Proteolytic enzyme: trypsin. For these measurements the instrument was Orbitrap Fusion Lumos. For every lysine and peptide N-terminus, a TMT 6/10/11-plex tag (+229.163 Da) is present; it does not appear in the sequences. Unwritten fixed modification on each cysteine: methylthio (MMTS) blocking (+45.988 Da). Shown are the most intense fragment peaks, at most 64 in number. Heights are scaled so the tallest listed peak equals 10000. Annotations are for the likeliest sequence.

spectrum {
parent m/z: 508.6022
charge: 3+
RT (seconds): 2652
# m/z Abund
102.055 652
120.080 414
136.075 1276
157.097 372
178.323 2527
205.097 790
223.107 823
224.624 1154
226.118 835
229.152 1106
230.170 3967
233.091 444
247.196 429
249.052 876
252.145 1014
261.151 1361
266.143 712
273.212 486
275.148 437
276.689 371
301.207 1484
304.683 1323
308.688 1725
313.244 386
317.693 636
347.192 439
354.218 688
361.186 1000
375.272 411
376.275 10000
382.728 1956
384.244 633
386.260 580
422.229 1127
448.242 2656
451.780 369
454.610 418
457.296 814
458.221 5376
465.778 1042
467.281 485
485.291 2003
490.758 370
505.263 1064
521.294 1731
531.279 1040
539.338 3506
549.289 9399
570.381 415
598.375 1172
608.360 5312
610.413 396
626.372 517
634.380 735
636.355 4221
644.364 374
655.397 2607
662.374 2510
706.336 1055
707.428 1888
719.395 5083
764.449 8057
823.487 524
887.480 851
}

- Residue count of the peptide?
  9 residues.

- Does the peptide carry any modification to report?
  Yes, record oxidation on M2 and phosphorylation on S7.

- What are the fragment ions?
  y1 +K 376.275 | y2 +Y 539.338 | y3 +S[Phospho] 706.336 | b1 +A 301.207 | b2 +M[Oxidation] 448.242 | b3 +T 549.289 | b4 +L 662.374 | b5 +G 719.395 | y3-H3PO4 608.360 | y3-H3PO4^2+ 304.683 | y4-H3PO4 707.428 | y4-H3PO4^2+ 354.218 | y5-H3PO4 764.449 | y5-H3PO4^2+ 382.728 | b2-CH4SO 384.244 | b3-CH4SO 485.291 | b3-H2O 531.279 | b4-CH4SO 598.375 | b4-H2O 644.364 | b5-CH4SO 655.397 | b7-H3PO4 887.480 | a1 273.212 | a3 521.294 | a4 634.380 | internal GV 157.097 | Y immonium 136.075 | cleaved tag 230.170

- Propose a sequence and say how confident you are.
  1. AM[Oxidation]TLGVS[Phospho]YK (0.99)

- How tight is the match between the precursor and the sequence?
  The calculated m/z equals 508.6030; accordingly, the error equals -1.6 ppm.

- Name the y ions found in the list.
  y1, y2 and y3.